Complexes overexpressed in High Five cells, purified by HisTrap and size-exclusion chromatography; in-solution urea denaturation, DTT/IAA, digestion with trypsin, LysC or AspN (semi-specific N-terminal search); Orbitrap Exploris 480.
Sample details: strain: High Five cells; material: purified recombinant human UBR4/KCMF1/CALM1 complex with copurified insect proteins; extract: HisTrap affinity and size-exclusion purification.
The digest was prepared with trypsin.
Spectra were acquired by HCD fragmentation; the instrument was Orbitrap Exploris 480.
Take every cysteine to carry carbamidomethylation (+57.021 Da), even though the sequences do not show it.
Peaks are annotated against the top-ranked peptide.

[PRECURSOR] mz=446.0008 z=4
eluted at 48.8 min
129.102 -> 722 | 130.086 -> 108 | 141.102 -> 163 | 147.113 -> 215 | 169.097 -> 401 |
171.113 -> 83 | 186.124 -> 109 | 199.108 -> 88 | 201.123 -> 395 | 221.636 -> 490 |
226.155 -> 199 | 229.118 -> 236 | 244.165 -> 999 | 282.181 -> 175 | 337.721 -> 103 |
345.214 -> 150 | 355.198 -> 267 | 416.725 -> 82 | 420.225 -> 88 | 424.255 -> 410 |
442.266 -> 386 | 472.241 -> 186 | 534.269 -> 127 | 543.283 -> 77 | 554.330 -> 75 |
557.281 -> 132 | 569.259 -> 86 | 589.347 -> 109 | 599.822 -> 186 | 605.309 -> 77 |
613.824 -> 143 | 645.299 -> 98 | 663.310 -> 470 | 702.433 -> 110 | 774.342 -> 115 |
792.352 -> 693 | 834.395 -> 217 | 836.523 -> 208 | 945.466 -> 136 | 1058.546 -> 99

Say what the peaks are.
147.11,y1 +K
244.17,y2 +P
345.21,y3 +T
442.27,y4 +P
221.64,y4++
836.52,y8
472.24,b4
945.47,b9
557.28,b11++ +PA
613.82,b12++ +L
129.10,y1-H2O
130.09,y1-NH3
226.16,y2-H2O
424.26,y4-H2O
589.35,y12-H2O++
569.26,b5-NH3
605.31,b12-NH3++
141.10,internal PA-CO
169.10,internal PA
171.11,internal PT-CO
186.12,internal GK
199.11,internal PT
201.12,internal ID-CO
229.12,internal ID
282.18,internal PAL

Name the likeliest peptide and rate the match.
KIDDNSSGKPALLPTPK (99%)